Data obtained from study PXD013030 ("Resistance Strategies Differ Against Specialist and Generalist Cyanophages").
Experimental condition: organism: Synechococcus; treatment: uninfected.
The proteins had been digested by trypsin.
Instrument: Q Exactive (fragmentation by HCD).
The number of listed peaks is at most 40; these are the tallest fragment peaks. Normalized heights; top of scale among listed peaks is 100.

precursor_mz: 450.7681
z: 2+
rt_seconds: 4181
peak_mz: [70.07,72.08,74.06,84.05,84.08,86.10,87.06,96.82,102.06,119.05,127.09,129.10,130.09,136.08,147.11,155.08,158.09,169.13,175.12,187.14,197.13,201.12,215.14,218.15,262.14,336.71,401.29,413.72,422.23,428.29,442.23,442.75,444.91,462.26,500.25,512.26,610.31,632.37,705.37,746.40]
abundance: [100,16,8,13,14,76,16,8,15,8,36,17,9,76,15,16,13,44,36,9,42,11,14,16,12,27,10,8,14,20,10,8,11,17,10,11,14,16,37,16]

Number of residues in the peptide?
7 residues.

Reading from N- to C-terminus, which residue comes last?
Arginine, symbol R.

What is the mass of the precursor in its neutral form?
899.522 Da, which is the difference m/z − 1.00728 multiplied by 2.

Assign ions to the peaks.
* 86.10 = L/I immonium
* 158.09 = y1-NH3
* 175.12 = y1
* 201.12 = a2
* 336.71 = y5(2+)
* 401.29 = y3
* 500.25 = b4

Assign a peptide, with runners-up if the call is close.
{"LDRDILR": "85%"}